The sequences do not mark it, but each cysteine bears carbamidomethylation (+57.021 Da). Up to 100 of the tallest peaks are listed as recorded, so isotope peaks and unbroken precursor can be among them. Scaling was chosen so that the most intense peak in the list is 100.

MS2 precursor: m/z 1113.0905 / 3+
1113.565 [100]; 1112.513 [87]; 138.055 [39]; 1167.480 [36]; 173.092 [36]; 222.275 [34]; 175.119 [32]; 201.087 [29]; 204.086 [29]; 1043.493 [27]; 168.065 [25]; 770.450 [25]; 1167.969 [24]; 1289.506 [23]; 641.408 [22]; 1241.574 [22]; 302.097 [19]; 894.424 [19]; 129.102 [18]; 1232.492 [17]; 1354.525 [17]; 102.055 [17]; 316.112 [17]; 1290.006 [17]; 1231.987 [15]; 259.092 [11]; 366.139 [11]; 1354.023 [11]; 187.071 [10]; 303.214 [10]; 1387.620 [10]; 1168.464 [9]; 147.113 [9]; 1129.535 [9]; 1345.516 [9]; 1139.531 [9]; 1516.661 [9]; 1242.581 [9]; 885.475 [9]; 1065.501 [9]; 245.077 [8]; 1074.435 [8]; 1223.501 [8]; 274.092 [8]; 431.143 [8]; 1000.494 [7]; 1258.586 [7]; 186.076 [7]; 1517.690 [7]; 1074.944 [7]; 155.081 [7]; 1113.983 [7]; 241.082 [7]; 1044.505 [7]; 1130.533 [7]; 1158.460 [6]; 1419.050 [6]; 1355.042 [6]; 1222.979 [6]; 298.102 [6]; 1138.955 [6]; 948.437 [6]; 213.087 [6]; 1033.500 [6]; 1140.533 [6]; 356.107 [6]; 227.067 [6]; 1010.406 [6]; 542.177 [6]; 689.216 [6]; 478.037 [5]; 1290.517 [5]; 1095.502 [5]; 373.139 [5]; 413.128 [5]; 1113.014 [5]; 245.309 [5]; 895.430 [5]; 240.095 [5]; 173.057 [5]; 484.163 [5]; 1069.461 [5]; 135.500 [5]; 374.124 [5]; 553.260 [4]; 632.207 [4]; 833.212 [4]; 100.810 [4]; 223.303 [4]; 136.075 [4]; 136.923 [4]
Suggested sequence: AEDGEEEDEGEEEDEEEEEEDDEGPALKR
Probability correct: 99%
Next best: none close
Theoretical neutral mass: 3336.2557 Da
Precursor mass error: -1.8 ppm
Assignments: 102.055: E immonium, 155.081: GP internal, 173.057: DG internal, 173.092: a2, 175.119: y1, 187.071: GE internal, 201.087: b2, 227.067: ED-H2O internal, 241.082: EE-H2O internal, 245.077: ED internal, 259.092: EE internal, 298.102: b3-H2O, 302.097: EDG internal, 303.214: y2, 316.112: b3, 373.139: b4, 431.143: EDGE internal, 484.163: b5-H2O, 641.408: y6, 770.450: y7, 885.475: y8, 1000.494: y9, 1074.435: y18²⁺, 1074.944: y18²⁺ iso1, 1129.535: y10, 1130.533: y10 iso1, 1138.955: y19²⁺, 1158.460: y20-H2O²⁺, 1167.480: y20²⁺, 1222.979: y21-H2O²⁺, 1231.987: y21²⁺, 1232.492: y21²⁺ iso1, 1241.574: y11-NH3, 1242.581: y11-NH3 iso1, 1258.586: y11, 1289.506: y22²⁺, 1290.006: y22²⁺ iso1, 1290.517: y22²⁺ iso2, 1345.516: y23-NH3²⁺, 1354.023: y23²⁺, 1354.525: y23²⁺ iso1, 1387.620: y12, 1516.661: y13

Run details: The analysed material came from Homo sapiens. Conditions of this sample: material: liver tissue; method: LC-MS/MS, Q Exactive HF. Ions fragmented via HCD.